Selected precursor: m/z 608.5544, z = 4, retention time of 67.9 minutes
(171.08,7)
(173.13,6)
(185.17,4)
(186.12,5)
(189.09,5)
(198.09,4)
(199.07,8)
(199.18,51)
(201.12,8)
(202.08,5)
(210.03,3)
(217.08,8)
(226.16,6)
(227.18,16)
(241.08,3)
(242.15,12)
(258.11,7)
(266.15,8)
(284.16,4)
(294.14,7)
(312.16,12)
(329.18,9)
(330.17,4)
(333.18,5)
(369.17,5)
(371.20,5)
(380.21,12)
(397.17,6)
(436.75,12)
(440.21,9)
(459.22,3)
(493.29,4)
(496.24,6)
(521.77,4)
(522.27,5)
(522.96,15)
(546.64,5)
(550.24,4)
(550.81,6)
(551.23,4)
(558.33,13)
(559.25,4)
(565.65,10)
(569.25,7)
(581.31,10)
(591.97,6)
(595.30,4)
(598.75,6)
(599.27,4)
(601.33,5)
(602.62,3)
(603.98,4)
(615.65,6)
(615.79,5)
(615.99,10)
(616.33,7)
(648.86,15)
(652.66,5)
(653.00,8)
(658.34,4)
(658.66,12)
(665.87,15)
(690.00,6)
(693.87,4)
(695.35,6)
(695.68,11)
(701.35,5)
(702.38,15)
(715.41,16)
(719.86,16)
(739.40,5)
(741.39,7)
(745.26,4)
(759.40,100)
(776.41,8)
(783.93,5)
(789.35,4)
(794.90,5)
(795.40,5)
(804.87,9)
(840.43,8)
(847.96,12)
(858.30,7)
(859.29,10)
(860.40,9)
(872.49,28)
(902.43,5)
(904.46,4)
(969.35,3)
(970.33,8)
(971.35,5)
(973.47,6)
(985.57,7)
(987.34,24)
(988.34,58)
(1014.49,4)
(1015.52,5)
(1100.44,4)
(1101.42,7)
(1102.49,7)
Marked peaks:
* 333.18 = y3 +GEK
* 558.33 = y5 +PK
* 702.38 = y7 +GS
* 759.40 = y8 +G
* 380.21 = y8++
* 872.49 = y9 +I
* 436.75 = y9++
* 985.57 = y10 +L
* 493.29 = y10++
* 550.81 = y11++ +D
* 601.33 = y12++ +T
* 658.34 = y13++ +N
* 693.87 = y14++ +A
* 794.90 = y16++ +SD
* 591.97 = y18+++ +GK
* 615.65 = y19+++ +A
* 658.66 = y20+++ +E
* 701.35 = y21+++ +Q
* 217.08 = b2 +ES
* 330.17 = b3 +L
* 615.79 = b12++
* 741.39 = y8-H2O
* 371.20 = y8-H2O++
* 199.07 = b2-H2O
* 312.16 = b3-H2O
* 440.21 = b4-H2O
* 569.25 = b5-H2O
* 189.09 = a2
* 202.08 = internal-GGS
* 258.11 = internal-EAG
* 329.18 = internal-SLQ
* 615.99 = y19+++ iso1
* 795.40 = y16++ iso1
What it could be:
1) ESLQEAGKSDANTDLIGGSPKGEK: 99%
PTMs: none; Calculated mass: 2430.1874 Da; Explained intensity: 38%; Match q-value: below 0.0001; Species: Mus musculus; Precursor neutral mass: 2430.188 Da; Order not shown by the fragments: E1-S2, G7-K8, S9-D10, G18-S19, P20-K21, G22-K24

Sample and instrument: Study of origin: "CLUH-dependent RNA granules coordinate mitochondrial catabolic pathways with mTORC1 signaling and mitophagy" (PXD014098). Species of origin: Mus musculus. The study asks how the mRNA-binding protein CLUH organises mitochondrial metabolism in liver cells in response to nutrients. Label-free proteomics compared primary hepatocytes from liver-specific Cluh knockout mice and wild-type littermates, under basal glucose-rich medium and after 2 h of HBSS starvation. The sample: material: primary hepatocytes; genotype: liver-specific Cluh knockout. Digestion was done with trypsin. Note that the data were acquired on Q Exactive with HCD fragmentation.